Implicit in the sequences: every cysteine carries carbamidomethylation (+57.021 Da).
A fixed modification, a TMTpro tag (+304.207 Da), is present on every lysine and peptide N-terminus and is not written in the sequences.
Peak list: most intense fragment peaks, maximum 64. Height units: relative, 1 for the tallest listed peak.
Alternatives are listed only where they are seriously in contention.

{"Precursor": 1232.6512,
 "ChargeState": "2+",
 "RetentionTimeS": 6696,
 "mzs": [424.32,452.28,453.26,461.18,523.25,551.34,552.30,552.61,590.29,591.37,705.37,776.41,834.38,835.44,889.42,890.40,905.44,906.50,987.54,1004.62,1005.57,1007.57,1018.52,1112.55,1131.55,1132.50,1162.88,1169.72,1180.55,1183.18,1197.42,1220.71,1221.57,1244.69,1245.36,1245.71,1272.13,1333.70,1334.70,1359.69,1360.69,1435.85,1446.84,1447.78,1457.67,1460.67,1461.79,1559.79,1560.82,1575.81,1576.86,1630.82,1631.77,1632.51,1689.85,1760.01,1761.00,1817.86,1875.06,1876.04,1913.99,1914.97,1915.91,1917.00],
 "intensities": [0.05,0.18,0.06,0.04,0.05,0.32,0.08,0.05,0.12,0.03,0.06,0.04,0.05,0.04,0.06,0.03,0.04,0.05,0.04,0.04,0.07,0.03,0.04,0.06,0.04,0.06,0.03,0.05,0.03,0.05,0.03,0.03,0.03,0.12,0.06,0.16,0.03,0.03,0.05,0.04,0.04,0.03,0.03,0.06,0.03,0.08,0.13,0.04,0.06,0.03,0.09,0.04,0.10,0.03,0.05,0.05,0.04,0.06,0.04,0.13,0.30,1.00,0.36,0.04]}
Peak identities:
461.18  y5
590.29  y6 +E
776.41  y8 +AD
889.42  y9 +L
1018.52  y10 +E
1131.55  y11 +L
1244.69  y12 +L
1359.69  y13 +D
1460.67  y14 +T
1559.79  y15 +V
1630.82  y16 +A
1913.99  y19 +PGE
452.28  b1 +F
551.34  b2 +V
834.38  b5 +PGE
905.44  b6 +A
1004.62  b7 +V
1220.71  b9 +TD
1333.70  b10 +L
1446.84  b11 +L
1575.81  b12 +E
1760.01  b14 +LA
1875.06  b15 +D
987.54  b7-NH3
424.32  a1
523.25  a2
453.26  b1 iso1
552.30  b2 iso1
591.37  y6 iso1
890.40  y9 iso1
1221.57  b9 iso1
1360.69  y13 iso1
1761.00  b14 iso1
Best hit: FVPGEAVTDLLELADEGASAR (prob. 0.99)
PTMs: only the fixed ones; Molecular formula: C102[13C]7H175N25[15N]2O37; Monoisotopic mass: 2463.2818 Da; Mass error: +2.5 ppm; Cleavages seen: 14 of 20; Protein match: Regulatory protein (KY5_7601, A0A291QLP7); Protein positions: 134-154

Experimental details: The sample was taken from Streptomyces formicae. Recorded for this sample: material: whole-cell biomass; medium: SFM agar; time: 5 days growth. The protease used was trypsin. These are CID spectra acquired on Orbitrap Eclipse. Fragment tolerance: 0.5 m/z.